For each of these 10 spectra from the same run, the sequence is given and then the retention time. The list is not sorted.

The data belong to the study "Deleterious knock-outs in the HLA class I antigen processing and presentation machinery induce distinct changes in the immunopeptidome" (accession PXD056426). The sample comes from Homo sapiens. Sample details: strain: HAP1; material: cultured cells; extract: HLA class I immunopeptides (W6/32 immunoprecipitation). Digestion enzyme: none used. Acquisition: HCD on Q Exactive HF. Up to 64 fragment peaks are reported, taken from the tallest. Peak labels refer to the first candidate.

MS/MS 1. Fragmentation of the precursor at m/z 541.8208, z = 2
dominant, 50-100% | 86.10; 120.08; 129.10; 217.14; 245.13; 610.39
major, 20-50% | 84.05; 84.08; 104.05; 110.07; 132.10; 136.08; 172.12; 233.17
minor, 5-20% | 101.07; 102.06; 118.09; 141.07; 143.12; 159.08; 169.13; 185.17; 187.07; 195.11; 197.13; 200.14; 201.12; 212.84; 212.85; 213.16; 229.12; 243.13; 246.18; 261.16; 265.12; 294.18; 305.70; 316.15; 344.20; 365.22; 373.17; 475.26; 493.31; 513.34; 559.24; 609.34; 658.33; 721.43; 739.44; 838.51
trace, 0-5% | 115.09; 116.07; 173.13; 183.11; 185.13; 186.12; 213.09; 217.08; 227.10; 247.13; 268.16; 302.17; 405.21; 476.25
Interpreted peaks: y1 (118.09); y2 (246.18); y5 (513.34); y6 (610.39); y6(2+) (305.70); y7 (739.44); y8 (838.51); b2 (245.13); b3 (344.20); y7-18 (721.43); a2 (217.14); int PVA (268.16); int PPV (294.18); int PPVA (365.22); int PPVAK (493.31); Imm-E-18 (84.05); Imm-K-17 (84.08); Imm-L/I (86.10); Imm-E (102.06); Imm-M (104.05)
Candidate: MLVEPPVAKV 0.99
Eluted at 81.4 min

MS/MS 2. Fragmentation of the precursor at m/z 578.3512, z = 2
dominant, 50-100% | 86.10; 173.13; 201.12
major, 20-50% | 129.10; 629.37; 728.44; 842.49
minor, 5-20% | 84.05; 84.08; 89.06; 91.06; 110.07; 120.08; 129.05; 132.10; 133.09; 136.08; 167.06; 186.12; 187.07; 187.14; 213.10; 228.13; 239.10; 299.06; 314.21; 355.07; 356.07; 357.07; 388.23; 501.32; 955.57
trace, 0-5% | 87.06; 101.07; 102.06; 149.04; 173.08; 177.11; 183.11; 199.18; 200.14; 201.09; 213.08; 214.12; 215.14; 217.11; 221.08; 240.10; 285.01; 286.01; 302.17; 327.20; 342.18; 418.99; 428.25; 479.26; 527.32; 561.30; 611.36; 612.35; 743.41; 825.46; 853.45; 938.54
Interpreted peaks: y3 (388.23); y4 (501.32); y5 (629.37); y6 (728.44); y7 (842.49); y8 (955.57); b2 (201.12); b3 (314.21); b4 (428.25); b5 (527.32); y2-18 (214.12); y5-17 (612.35); y7-17 (825.46); y8-17 (938.54); b2-18 (183.11); a2 (173.13); int IN-28 (200.14); int IN (228.13); int INV (327.20); int NVQ (342.18); Imm-Q-17 (84.05); Imm-L/I (86.10); Imm-N (87.06); Imm-Q (101.07)
Candidate: SLINVQIRNV 0.99
Eluted at 84.1 min

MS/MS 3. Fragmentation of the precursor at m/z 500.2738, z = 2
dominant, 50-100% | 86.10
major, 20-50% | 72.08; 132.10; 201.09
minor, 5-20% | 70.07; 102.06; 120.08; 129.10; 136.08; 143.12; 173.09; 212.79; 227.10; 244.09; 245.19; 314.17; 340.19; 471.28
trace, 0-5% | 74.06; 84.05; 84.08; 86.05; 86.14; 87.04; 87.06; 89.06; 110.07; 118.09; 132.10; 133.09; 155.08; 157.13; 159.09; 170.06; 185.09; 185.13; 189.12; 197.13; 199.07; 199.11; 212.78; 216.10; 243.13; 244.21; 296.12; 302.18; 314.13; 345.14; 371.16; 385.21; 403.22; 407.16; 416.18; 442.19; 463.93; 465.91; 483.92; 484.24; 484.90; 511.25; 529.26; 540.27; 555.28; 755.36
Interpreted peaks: y1 (132.10); y2 (245.19); y4 (471.28); b2 (201.09); b3 (314.17); b4 (385.21); b6 (529.26); b8 (755.36); b6-18 (511.25); a2 (173.09); int LA-28 (157.13); int SP (185.09); int LA (185.13); int PE-28 (199.11); int AGS (216.10); int PE (227.10); int EL (243.13); int SPE-18 (296.12); int SPE (314.13); int PEL (340.19); int GSPE (371.16); Imm-P (70.07); Imm-E-18 (84.05); Imm-L/I (86.10); Imm-E (102.06)
Candidate: AELAGSPELL 0.99
Eluted at 92.7 min

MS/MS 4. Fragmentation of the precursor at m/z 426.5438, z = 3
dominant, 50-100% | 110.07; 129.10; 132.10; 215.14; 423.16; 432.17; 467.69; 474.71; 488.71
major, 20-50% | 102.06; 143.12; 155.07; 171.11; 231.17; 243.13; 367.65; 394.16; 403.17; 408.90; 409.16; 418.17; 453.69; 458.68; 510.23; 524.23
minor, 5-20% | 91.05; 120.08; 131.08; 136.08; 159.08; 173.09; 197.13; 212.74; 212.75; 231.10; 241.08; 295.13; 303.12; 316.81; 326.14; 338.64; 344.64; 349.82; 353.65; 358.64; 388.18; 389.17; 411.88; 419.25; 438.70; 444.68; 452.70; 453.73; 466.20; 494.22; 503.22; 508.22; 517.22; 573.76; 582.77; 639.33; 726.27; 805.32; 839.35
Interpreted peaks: y1 (132.10); y2 (231.17); y8(2+) (453.73); y10(2+) (582.77); b2 (243.13); b7 (839.35); b8(2+) (488.71); b9(2+) (524.23); b10(2+) (573.76); a2 (215.14); Imm-E (102.06); Imm-H (110.07)
Candidate: LEESHDQHAVL 0.99
Eluted at 39.1 min

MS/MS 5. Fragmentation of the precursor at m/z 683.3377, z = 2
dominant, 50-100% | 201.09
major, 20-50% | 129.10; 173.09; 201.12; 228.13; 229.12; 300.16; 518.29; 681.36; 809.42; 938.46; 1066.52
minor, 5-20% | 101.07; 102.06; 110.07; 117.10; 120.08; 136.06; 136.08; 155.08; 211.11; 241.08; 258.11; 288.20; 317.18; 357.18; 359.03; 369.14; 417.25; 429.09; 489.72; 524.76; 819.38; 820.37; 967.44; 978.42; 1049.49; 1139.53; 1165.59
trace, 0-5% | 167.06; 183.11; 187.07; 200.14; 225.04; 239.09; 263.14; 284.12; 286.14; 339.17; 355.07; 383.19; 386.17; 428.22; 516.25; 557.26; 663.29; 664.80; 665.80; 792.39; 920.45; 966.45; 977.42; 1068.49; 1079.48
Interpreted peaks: y2 (288.20); y3 (417.25); y4 (518.29); y5 (681.36); y6 (809.42); y7 (938.46); y8 (1066.52); y9 (1165.59); b2 (201.09); b3 (300.16); b4 (428.22); b5 (557.26); y6-17 (792.39); y7-18 (920.45); y8-17 (1049.49); y8-18(2+) (524.76); a2 (173.09); int VQ-28 (200.14); int EV-28 (201.12); int EV-18 (211.11); int VQ (228.13); int EV (229.12); int QE (258.11); int EVQ-18 (339.17); int EVQ (357.18); int QEQ (386.17); Imm-Q (101.07); Imm-E (102.06); Imm-Y (136.08)
Candidate: AEVQEQYTERL 0.99
Eluted at 56.4 min

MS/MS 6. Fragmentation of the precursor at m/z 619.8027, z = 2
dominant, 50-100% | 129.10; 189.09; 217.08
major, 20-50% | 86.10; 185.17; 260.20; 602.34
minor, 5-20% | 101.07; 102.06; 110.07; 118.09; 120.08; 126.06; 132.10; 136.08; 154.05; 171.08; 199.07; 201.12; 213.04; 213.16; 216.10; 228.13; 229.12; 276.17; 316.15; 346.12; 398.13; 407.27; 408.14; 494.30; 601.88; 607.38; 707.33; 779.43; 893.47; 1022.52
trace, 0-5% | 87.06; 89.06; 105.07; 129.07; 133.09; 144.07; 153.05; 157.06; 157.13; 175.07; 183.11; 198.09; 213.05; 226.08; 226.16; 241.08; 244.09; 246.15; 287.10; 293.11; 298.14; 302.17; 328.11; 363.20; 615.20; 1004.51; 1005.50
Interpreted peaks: y1 (132.10); y2 (260.20); y3 (407.27); y4 (494.30); y5 (607.38); y7 (779.43); y8 (893.47); y9 (1022.52); b2 (217.08); b3 (346.12); y9-18 (1004.51); y9-17 (1005.50); b2-18 (199.07); b3-18 (328.11); b6-17 (615.20); a2 (189.09); int LS-18 (183.11); int LS (201.12); int EN-28 (216.10); int EN-18 (226.08); int DL (229.12); int EN (244.09); int FK (276.17); int NGD (287.10); int DLS-18 (298.14); int DLS (316.15); int SFK (363.20); Imm-L/I (86.10); Imm-N (87.06); Imm-E (102.06); Imm-F (120.08)
Candidate: SEENGDLSFKL 0.99
Eluted at 81.6 min

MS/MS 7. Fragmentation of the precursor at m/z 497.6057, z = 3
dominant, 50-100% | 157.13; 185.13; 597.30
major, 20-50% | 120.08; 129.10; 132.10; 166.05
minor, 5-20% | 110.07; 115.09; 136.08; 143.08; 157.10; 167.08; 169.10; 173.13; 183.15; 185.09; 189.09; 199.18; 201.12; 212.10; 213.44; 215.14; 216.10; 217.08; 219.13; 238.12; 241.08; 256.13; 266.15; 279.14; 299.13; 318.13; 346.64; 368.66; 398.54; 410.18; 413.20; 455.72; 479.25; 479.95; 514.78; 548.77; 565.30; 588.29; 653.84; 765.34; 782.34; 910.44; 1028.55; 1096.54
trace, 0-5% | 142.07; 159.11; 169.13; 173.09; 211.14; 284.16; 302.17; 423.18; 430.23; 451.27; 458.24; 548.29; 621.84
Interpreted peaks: y1 (166.05); y2 (279.14); y3 (410.18); y6 (782.34); y7 (910.44); y7(2+) (455.72); y9 (1096.54); y9(2+) (548.77); y10(2+) (597.30); y10(3+) (398.54); y11(2+) (653.84); b2 (185.13); y2-64 (215.14); y10-64(2+) (565.30); y10-18(2+) (588.29); y11-64(2+) (621.84); a2 (157.13); int PS-28 (157.10); int PS-18 (167.08); int LP-28 (183.15); int PS (185.09); int LP (211.14); int PSV-18 (266.15); int PSV (284.16)
Candidate: ALLPSVKEDKMLM(+15.99) 0.99
Eluted at 74.2 min

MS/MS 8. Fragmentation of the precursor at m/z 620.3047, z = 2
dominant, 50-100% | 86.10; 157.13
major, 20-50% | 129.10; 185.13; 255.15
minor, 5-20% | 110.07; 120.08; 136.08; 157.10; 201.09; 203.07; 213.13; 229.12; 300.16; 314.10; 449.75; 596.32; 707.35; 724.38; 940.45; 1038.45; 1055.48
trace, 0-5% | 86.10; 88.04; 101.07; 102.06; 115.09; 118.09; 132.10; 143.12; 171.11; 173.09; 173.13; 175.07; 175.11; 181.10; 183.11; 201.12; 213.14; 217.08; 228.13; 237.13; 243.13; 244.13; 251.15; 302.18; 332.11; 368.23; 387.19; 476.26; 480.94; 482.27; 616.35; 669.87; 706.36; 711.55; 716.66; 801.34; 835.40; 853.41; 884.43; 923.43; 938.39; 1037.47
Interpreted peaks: y1 (118.09); y2 (255.15); y3 (368.23); y4 (482.27); y5 (596.32); y6 (724.38); y7 (853.41); y8 (940.45); y9 (1055.48); b2 (185.13); b3 (300.16); b4 (387.19); y2-18 (237.13); y6-17 (707.35); y7-18 (835.40); y8-17 (923.43); y9-18 (1037.47); y9-17 (1038.45); a2 (157.13); int DS-28 (175.07); int LD-28 (201.12); int DS (203.07); int SE (217.08); int NI (228.13); int LD (229.12); int IH (251.15); int DSE-18 (314.10); int DSE (332.11); Imm-L/I (86.10); Imm-D (88.04); Imm-Q (101.07); Imm-E (102.06); Imm-H (110.07)
Candidate: ALDSEQNNIHV 0.99
Eluted at 54.8 min

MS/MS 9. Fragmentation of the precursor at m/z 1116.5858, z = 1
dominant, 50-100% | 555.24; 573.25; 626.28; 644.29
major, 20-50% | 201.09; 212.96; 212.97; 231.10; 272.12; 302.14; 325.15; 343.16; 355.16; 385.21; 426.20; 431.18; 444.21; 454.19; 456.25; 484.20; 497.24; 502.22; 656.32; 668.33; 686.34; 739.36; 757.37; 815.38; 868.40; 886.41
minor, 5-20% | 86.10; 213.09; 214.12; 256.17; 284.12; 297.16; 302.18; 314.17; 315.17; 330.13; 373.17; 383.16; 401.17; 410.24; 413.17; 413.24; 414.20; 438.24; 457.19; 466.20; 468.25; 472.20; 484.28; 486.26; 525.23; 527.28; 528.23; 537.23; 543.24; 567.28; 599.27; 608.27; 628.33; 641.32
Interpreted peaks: b2 (231.10); b3 (302.14); b4 (431.18); b5 (502.22); b6 (573.25); b7 (644.29); b8 (757.37); b9 (886.41); b5-18 (484.20); b6-18 (555.24); b7-18 (626.28); b8-18 (739.36); b9-18 (868.40); int EA (201.09); int AAA (214.12); int AAL (256.17); int AEA (272.12); int ALE (314.17); int EAE (330.13); int AEAA (343.16); int AALE (385.21); int EAEA (401.17); int ALEV (413.24); Imm-L/I (86.10)
Candidate: TEAEAAALEVL 0.99
Eluted at 100.3 min

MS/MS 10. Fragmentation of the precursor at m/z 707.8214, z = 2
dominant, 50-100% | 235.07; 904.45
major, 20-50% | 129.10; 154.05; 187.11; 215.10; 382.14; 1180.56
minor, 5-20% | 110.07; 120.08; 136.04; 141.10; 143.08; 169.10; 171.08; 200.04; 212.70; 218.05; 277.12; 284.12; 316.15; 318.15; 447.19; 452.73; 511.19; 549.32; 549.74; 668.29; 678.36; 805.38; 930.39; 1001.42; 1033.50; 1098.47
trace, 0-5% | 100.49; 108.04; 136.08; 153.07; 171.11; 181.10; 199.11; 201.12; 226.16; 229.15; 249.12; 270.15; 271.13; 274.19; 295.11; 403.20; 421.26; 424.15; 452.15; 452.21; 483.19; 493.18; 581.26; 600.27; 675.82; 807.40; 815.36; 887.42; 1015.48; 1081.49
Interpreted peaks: y2 (274.19); y3 (421.26); y4 (549.32); y5 (678.36); y6 (807.40); y7 (904.45); y7(2+) (452.73); y8 (1033.50); y9 (1180.56); b2 (235.07); b3 (382.14); b4 (511.19); y7-17 (887.42); y8-18 (1015.48); b2-64 (171.08); b3-64 (318.15); b4-64 (447.19); b4-18 (493.18); b8-64 (930.39); a4 (483.19); precursor-64(2+) (675.82); int FE-28 (249.12); int FE (277.12); int M(+15.99)F (295.11); int M(+15.99)FE (424.15); Imm-F (120.08)
Candidate: SM(+15.99)FEPEEQFRV 0.99
Eluted at 78.9 min